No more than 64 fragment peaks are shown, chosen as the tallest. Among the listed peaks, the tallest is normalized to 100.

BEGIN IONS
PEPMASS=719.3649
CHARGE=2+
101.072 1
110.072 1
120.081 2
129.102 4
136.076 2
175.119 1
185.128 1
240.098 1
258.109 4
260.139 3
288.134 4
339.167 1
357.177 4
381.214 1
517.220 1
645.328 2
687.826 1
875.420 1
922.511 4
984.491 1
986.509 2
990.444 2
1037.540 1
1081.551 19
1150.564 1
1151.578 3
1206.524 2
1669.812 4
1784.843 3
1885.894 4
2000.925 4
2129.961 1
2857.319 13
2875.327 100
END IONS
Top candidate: QEVPSGENAILDR[Label:13C(6)15N(4)]
Estimated confidence: 80%
Lower-ranked matches: none found
Neutral mass: 1436.715 Da
Marked peaks: 1081.551 y10, 258.109 b2, 357.177 b3, 240.098 b2-H2O, 339.167 b3-H2O, 984.491 y9, 101.072 a1, 185.128 y1

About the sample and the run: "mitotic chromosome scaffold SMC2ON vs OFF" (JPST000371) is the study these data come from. The biological source of the sample is Gallus gallus. Sample conditions: material: mitotic chromosome scaffold; silac mix: SMC2 on versus SMC2 off. Peptides were produced with trypsin as the protease. Source instrument: LTQ Orbitrap Velos.